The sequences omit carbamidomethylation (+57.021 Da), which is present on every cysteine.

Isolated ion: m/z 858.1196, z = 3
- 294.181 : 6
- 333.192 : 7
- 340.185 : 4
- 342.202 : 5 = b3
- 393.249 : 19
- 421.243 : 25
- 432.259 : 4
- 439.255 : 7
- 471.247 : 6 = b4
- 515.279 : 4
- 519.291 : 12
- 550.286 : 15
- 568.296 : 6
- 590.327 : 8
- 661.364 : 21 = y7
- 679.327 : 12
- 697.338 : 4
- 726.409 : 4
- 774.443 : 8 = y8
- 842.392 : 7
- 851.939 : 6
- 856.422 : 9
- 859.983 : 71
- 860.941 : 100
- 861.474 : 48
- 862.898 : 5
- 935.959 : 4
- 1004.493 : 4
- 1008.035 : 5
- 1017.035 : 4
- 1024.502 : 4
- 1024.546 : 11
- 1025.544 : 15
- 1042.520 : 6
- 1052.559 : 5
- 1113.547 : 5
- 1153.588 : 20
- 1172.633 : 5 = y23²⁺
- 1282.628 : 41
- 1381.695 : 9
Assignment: DLLENMEGVTSKPTIGLLTGSTPAK - 0.60; else something else - 0.40

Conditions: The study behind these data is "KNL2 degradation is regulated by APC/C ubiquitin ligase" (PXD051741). This sample is of Arabidopsis thaliana origin. The study asks how the kinetochore protein KNL2 is degraded in Arabidopsis and tests the role of the APC/C ubiquitin ligase. Tagged KNL2 was affinity-purified from Arabidopsis suspension cells, and the co-purified proteins were identified by gel-based LC-MS/MS to find interaction partners, including ubiquitin-pathway proteins. Cleavage enzyme: trypsin. Run on maXis.